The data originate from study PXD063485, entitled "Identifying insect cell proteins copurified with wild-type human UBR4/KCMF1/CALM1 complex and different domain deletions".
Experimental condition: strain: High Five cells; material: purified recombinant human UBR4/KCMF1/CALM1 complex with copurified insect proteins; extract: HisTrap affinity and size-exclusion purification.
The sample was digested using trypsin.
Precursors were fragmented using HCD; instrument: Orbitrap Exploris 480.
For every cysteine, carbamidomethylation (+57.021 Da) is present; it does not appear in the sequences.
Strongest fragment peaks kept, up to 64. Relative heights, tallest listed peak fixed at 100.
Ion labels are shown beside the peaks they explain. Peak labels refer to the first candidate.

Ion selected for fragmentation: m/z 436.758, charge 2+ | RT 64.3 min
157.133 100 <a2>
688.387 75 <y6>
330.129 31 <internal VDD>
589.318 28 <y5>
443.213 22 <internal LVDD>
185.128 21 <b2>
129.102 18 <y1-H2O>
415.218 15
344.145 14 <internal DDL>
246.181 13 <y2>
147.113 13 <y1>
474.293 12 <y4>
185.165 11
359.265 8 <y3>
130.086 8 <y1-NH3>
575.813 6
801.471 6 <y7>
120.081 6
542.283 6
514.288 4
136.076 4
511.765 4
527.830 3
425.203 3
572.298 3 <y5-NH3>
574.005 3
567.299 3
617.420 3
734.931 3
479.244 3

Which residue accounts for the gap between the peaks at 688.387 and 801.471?
The separation is 113.084, consistent with leucine or isoleucine (L/I) at residue mass 113.084.

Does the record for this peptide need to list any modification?
No reportable modification.

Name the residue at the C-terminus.
K, lysine.

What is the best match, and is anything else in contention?
ALVDDLVK
Estimated confidence: very high
Other possibilities: none

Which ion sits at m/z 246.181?
The ion y2 accounts for m/z 246.181: the last 2 residues (VK), charge 1+.

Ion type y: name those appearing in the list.
y1, y2, y3, y4, y5, y6 and y7.

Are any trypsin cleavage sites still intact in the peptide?
The peptide contains none.